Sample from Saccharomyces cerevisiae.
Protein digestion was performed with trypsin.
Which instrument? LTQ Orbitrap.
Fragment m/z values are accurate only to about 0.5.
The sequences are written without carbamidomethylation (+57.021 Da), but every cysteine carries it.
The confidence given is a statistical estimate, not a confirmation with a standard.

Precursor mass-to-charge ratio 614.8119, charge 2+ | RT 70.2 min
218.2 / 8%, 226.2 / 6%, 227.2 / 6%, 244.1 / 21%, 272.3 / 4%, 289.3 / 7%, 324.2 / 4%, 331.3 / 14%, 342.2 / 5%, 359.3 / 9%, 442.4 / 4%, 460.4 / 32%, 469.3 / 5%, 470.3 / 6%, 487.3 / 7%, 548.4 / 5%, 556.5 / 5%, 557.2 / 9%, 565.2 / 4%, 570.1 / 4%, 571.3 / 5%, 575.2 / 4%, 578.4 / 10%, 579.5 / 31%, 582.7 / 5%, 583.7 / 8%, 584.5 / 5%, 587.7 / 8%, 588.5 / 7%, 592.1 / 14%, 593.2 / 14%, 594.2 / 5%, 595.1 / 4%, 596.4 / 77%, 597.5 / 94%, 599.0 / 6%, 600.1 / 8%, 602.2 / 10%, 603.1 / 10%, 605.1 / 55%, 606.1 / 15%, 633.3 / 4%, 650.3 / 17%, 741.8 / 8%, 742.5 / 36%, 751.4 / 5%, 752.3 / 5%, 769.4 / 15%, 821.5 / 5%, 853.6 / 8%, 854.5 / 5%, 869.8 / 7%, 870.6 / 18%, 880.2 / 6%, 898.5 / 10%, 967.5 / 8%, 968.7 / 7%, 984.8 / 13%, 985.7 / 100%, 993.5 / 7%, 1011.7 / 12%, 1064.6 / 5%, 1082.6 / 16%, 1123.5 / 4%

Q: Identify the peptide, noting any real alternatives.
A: DQDQYLEIAK(+6.02)
Probability: 0.99

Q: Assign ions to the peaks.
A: b2-H2O 226.2; b2 244.1; a3 331.3; b3-NH3 342.2; b3 359.3; b4-H2O 469.3; b4-NH3 470.3; b4 487.3; y5 579.5; b5-NH3 633.3; b5 650.3; y6 742.5; y7-NH3 853.6; y7-NH3+i 854.5; y7 870.6; y8-H2O 967.5; y8-H2O+i 968.7; y8 985.7

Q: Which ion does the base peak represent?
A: Identity of m/z 985.7: y8 - the last 8 residues (DQYLEIAK), charge 1+.

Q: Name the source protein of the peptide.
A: Cohesin subunit SCC3 (IRR1, P40541), residues 121 to 130.

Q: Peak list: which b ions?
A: b2, b3, b4 and b5.